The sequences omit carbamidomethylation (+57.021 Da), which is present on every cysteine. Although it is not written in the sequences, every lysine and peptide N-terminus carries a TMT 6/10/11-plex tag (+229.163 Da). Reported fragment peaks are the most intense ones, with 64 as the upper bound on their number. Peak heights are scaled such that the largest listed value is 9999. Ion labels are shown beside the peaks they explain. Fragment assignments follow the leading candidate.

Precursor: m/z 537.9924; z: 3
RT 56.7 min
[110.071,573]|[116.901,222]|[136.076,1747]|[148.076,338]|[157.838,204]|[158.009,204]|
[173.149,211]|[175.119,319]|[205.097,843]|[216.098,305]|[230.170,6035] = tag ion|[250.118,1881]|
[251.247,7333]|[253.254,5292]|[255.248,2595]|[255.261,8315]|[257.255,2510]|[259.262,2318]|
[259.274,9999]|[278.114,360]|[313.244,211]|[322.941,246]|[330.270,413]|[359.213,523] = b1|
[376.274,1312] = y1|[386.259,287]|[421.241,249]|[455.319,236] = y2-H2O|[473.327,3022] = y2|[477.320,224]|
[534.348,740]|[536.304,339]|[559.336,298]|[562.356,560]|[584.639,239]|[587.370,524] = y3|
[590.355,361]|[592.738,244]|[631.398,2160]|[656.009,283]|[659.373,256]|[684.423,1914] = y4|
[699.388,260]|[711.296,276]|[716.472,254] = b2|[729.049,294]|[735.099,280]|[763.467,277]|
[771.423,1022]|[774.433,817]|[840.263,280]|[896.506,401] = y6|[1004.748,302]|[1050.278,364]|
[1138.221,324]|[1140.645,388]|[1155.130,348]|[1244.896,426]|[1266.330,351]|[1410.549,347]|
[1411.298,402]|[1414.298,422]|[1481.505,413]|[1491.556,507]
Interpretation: EKPDPNPK [probable, 90%]
Share of listed intensity explained: 19%; Bonds covered: 6 of 7; Species: Mytilus galloprovincialis

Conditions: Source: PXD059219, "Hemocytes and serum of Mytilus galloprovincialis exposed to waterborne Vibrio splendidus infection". Biological source: Mytilus galloprovincialis. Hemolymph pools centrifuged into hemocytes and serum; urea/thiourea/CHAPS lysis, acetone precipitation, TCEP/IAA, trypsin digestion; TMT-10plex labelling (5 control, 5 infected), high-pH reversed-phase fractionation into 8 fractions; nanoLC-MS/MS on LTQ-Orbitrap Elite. Sample details: run type: fraction series; material: hemocytes; tmt mix: 5 control and 5 Vibrio splendidus infected pools; fraction: high pH fraction 5. The digesting enzyme was trypsin. The measurements were made on LTQ Orbitrap Elite.